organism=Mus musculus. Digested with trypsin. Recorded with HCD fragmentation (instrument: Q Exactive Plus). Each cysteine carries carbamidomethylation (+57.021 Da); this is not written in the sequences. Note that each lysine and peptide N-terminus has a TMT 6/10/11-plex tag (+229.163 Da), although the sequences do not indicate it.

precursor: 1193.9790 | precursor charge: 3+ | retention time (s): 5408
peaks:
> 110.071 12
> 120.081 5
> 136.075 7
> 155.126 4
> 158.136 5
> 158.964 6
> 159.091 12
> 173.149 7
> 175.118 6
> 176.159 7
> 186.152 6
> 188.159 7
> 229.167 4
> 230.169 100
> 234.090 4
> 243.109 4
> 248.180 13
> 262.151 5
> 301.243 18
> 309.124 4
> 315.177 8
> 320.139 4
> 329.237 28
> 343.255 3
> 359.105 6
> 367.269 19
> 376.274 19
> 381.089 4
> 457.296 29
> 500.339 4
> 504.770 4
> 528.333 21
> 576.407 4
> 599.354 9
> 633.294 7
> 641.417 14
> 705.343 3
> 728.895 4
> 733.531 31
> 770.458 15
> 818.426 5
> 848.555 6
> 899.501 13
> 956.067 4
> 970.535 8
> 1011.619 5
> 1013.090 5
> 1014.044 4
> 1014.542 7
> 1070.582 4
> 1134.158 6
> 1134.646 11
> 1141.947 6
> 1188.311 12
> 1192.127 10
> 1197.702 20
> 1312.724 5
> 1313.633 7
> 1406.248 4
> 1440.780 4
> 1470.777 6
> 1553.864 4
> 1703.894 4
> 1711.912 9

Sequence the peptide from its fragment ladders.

Neutral mass 3578.915 Da (precursor m/z 1193.9790, 3+).

y ions: C-terminus first, starting mass water plus a proton (19.018):
y1 376.274: +357.256 = K(+229.16)
y2 733.531: +357.257 = K(+229.16)
y3 848.555: +115.024 = D
y4 1011.619: +163.064 = Y
y5 1197.702: +186.083 = W
y6 1312.724: +115.022 = D
y7 1440.780: +128.056 = Q
y8 1553.864: +113.084 = L/I
From the end of the y ladder to the whole peptide (MH+): 2026.06 = an unread stretch

Reading the b ions from the N-terminus, with a proton (1.007) as the start:
b1 329.237: +328.230 = V with the terminal +229.16
b2 457.296: +128.059 = Q
b3 528.333: +71.037 = A
b4 641.417: +113.084 = L/I
b5 770.458: +129.041 = E
b6 899.501: +129.043 = E
b7 970.535: +71.034 = A

Across the two ladders, b 970.535 to the complement of y 1553.864: 1056.53 = an unread stretch

Combined: VQALEEA[1056.53 Da]LQDWYDKK. These steps give only the mass of each gap. I and L are not distinguished.

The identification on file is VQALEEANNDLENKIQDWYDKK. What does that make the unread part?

The gap of 1056.53 is NNDLENK(+229.16), calculated 1056.540.
Calculated mass 3578.939 Da; observed 3578.915 Da.

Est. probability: 99%
Explained peaks: imm Y (136.075); imm W (159.091); cleaved tag (230.169); a1 (301.243); b1 (329.237); y2++ (367.269); y1 (376.274); b2 (457.296); a3 (500.339); b3 (528.333); y5++ (599.354); b4 (641.417); y2 (733.531); b5 (770.458); y3 (848.555); b6 (899.501); y9++ (956.067); b7 (970.535); y4 (1011.619); y10++ (1013.090); b14++ (1014.044); b14++ M+1 (1014.542); b15++ (1070.582); y12++ (1134.158); prec-NH3+++ (1188.311); b17++ (1192.127); y5 (1197.702); y6 (1312.724); y7 (1440.780); y8 (1553.864)